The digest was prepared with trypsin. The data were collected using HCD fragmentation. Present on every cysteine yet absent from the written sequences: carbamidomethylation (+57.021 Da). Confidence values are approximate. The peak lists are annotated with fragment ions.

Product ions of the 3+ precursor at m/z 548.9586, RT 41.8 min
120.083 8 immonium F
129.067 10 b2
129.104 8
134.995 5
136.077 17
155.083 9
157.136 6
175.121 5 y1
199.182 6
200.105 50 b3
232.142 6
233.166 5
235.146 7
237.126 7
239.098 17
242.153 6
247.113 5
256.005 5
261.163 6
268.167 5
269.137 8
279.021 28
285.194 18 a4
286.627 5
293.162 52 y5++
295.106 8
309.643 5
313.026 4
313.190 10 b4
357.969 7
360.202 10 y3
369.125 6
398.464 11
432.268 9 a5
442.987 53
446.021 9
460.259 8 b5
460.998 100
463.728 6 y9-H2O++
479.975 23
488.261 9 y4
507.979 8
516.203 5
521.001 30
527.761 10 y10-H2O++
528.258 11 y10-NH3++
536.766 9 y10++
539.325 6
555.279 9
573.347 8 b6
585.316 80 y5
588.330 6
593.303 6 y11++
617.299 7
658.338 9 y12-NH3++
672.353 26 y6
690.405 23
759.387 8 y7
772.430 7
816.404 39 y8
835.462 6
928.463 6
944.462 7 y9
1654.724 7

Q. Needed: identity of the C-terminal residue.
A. Arginine (R)

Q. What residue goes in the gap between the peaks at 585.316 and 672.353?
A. Gap of 87.037 observed, consistent with residue mass 87.032 for serine (S).

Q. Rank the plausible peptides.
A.
  GAALFLQQGSSPQGQR - 0.99

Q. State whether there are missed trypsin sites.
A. No missed cleavages.

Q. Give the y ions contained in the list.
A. y1, y3, y4, y5, y6, y7, y8, y9, y10 and y11.